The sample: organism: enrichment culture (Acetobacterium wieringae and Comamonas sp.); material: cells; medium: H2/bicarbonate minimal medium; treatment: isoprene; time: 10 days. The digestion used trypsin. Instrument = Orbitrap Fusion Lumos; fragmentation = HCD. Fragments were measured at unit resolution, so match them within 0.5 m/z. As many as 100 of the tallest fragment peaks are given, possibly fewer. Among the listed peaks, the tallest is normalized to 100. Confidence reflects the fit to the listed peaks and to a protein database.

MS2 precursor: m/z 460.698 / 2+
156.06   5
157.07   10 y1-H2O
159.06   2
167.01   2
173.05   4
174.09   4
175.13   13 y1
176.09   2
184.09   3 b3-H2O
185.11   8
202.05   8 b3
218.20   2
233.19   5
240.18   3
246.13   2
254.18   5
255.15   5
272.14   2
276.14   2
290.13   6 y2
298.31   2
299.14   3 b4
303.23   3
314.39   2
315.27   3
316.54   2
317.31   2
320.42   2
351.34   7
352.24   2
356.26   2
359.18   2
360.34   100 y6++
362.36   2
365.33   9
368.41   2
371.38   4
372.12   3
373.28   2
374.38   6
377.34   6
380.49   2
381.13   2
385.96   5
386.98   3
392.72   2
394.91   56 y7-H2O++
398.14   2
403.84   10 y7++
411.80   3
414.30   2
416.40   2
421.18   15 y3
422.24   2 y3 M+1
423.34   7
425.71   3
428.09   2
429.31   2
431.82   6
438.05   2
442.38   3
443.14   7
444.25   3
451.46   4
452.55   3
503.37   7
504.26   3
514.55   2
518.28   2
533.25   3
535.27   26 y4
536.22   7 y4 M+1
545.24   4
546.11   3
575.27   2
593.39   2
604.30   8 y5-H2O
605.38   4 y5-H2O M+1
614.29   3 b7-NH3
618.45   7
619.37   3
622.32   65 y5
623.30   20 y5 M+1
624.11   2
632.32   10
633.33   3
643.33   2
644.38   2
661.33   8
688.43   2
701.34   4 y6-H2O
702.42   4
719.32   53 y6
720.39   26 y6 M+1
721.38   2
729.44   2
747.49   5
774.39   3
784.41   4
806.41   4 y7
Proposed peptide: GGSPSNMDR
Reliability: confident, 99%
Alternatives: -
PTMs: none
Monoisotopic mass: 919.3818 Da
Explained intensity: 63%
Backbone bonds with an ion: 7 of 8
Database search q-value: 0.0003